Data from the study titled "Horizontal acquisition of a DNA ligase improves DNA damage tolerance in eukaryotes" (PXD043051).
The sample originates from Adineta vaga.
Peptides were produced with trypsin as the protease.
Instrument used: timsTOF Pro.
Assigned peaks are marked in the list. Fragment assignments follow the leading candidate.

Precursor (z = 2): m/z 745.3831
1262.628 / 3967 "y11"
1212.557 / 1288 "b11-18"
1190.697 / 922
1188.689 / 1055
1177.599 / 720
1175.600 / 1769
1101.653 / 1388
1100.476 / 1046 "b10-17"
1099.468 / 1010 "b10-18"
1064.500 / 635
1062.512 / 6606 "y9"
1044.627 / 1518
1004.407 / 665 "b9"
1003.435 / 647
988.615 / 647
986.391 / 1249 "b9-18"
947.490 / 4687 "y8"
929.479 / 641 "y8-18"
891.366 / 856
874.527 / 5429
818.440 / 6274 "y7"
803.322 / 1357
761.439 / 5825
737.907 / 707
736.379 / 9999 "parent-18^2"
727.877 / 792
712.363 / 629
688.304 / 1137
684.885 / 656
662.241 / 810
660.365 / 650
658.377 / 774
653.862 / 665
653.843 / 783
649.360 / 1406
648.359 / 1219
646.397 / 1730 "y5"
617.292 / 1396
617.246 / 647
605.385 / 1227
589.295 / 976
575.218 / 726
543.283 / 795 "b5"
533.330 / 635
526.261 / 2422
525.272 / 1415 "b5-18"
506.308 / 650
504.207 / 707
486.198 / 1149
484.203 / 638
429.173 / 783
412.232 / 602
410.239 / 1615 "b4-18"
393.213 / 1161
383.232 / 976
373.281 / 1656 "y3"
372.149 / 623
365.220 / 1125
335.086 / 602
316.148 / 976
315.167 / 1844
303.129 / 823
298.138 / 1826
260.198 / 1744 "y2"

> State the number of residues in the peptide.
Residues: 13.

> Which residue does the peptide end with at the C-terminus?
Lysine, symbol K.

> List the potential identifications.
1. QVTVDEGDC(+57.02)IILK	99%

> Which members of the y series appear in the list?
y2, y3, y5, y7, y8, y9 and y11.

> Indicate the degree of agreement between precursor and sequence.
Expected m/z 745.3820; deviation +1.5 ppm.